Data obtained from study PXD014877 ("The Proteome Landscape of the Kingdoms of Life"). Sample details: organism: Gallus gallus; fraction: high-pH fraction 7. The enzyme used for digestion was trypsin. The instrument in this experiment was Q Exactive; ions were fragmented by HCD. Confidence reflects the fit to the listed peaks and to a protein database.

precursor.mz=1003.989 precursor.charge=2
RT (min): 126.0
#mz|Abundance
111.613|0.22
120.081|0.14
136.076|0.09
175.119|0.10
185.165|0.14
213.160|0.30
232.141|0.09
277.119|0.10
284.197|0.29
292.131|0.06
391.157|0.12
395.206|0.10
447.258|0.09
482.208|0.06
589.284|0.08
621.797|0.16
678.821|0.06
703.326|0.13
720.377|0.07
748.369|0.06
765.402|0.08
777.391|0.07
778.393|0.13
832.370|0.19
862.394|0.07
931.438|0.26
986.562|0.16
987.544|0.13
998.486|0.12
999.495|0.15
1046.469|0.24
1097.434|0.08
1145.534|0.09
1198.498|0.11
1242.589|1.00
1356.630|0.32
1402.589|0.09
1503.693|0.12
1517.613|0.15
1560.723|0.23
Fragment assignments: 120.081: Imm-F, 136.076: Imm-Y, 175.119: y1, 185.165: a2, 213.160: b2, 232.141: y2, 284.197: b3, 292.131: int AYG, 395.206: y3, 447.258: b4, 589.284: y5, 621.797: y11^2+, 678.821: y12^2+, 703.326: y6, 748.369: b7-NH3, 832.370: y7, 862.394: y15^2+, 931.438: y8, 1046.469: y9, 1145.534: y10, 1242.589: y11, 1356.630: y12, 1503.693: y13, 1560.723: y14
Peptide call: VLAYGFNPVDVENGHYGR (prob. 0.99)
Elemental formula: C91H131N25O27
Monoisotopic mass: 2005.9646 Da
Backbone bonds with an ion: 15 of 17
Protein's organism: Gallus gallus
Measured neutral mass: 2005.963 Da
Residues the ladder does not order: V1-L2, G14-H15